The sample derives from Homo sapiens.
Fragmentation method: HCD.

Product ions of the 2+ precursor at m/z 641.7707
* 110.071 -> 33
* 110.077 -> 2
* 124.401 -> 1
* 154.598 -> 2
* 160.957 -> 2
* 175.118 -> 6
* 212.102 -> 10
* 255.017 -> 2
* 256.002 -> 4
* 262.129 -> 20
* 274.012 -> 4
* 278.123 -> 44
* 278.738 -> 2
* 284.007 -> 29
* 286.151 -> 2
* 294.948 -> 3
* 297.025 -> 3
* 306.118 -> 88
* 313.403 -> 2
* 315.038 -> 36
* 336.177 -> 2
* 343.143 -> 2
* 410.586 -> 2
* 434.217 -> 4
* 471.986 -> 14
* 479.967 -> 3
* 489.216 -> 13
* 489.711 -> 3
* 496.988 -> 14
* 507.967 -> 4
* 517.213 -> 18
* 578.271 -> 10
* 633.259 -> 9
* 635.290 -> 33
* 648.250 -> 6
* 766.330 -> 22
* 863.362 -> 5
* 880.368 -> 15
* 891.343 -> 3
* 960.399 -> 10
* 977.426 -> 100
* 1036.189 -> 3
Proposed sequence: (-17.03)-QGHPNMGGSMQR, secure
Monoisotopic mass: 1281.5343 Da
Precursor mass error: -5.8 ppm
Share of listed intensity explained: 72%
Source protein: Single-stranded DNA-binding protein 3 (SSBP3, Q9BWW4)
Position in protein: 191-202
Organism: Homo sapiens
Measured neutral mass: 1281.527 Da
Order taken from the database: Q1-H3, G8-S9, M10-Q11
Annotation:
m/z 175.118: y1
m/z 434.217: y3
m/z 578.271: y5
m/z 635.290: y6
m/z 766.330: y7
m/z 880.368: y8
m/z 977.426: y9
m/z 489.216: y9(2+)
m/z 306.118: b3
m/z 517.213: b5
m/z 648.250: b6
m/z 286.151: y2-NH3
m/z 960.399: y9-NH3
m/z 278.123: a3
m/z 633.259: parent-NH3(2+)
m/z 212.102: int. PN
m/z 343.143: int. PNM
m/z 110.071: imm H